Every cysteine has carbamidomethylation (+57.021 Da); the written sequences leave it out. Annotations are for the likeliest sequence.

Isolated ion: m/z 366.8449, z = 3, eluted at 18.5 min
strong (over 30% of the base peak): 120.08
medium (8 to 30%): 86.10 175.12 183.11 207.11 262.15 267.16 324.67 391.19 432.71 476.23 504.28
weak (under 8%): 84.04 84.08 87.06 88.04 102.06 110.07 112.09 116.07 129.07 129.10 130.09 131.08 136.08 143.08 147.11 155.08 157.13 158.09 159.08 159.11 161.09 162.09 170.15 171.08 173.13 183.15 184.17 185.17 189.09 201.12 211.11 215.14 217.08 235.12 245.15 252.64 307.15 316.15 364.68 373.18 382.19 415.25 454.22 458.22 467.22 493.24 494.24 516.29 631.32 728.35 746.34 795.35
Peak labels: y1 (175.12), y4++ (267.16), y5++ (324.67), y6++ (382.19), y7++ (432.71), y8++ (476.23), y1-NH3 (158.09), y4-NH3 (516.29), y5-NH3 (631.32), y6-NH3 (746.34), y6-H2O++ (373.18), y8-H2O++ (467.22), a2 (207.11), internal-ST-CO (161.09), internal-ST-H2O (171.08), internal-ST (189.09), internal-TD (217.08), Imm-D (88.04), Imm-R-NH3 (112.09), Imm-F (120.08)
ID: FSTDDTTRR [99%]
Modifications: none
Chemical formula: C44H71N15O18
Monoisotopic mass: 1097.5102 Da
Precursor mass error: +2.5 ppm
Explained intensity: 59%
Cleavages seen: 6 of 8
Protein's organism: Caenorhabditis elegans
Neutral mass: 1097.513 Da
Stretches of unproven order: T6-R8

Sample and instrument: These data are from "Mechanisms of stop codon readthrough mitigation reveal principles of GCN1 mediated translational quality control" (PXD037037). Species in the dataset: Caenorhabditis elegans and Homo sapiens. The sample was digested using trypsin. The spectra come from Q Exactive HF, and fragmentation was by HCD.